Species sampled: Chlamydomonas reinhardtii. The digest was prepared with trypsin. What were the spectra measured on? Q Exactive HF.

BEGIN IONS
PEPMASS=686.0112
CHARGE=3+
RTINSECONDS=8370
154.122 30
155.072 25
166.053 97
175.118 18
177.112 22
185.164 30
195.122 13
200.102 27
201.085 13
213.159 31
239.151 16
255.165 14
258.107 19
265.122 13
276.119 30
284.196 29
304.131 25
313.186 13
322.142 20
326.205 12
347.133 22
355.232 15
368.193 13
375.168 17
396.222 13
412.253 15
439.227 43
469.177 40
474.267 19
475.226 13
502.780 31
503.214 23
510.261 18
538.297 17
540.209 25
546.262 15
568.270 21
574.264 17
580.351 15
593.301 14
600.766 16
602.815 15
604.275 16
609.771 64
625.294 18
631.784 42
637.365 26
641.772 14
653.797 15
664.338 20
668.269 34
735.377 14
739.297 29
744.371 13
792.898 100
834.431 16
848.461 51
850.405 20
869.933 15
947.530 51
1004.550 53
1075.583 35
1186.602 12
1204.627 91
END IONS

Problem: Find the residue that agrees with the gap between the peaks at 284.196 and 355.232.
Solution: Peak-to-peak difference 71.036; matches alanine (A), residue mass 71.037.

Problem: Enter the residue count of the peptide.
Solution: Residue count: 24.

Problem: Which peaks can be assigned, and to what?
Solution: 166.05 y1, 185.16 a2, 200.10 internal AAG, 201.09 internal AE, 213.16 b2, 258.11 internal GAE, 265.12 y2, 284.20 b3, 304.13 y3-H2O, 313.19 internal LAGA, 322.14 y3, 355.23 b4, 368.19 internal PGGVG, 375.17 internal AM[+15.9949]GV, 412.25 b5, 439.23 internal PGGVGA, 469.18 y4, 540.21 y5, 580.35 b7, 604.28 y7-CH4SO, 637.37 b8, 668.27 y7, 848.46 b11, 947.53 b12, 1004.55 b13, 1075.58 b14, 1186.60 b15-H2O, 1204.63 b15

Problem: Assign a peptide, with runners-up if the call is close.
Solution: LVAAGPAGPGGVGAELAGAAM[+15.9949]GVM[+15.9949]
Estimated probability: 99%

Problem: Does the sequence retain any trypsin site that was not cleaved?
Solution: Zero missed sites.

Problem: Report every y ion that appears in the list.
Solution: y1, y2, y3, y4, y5 and y7.

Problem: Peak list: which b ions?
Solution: b2, b3, b4, b5, b7, b8, b11, b12, b13, b14 and b15.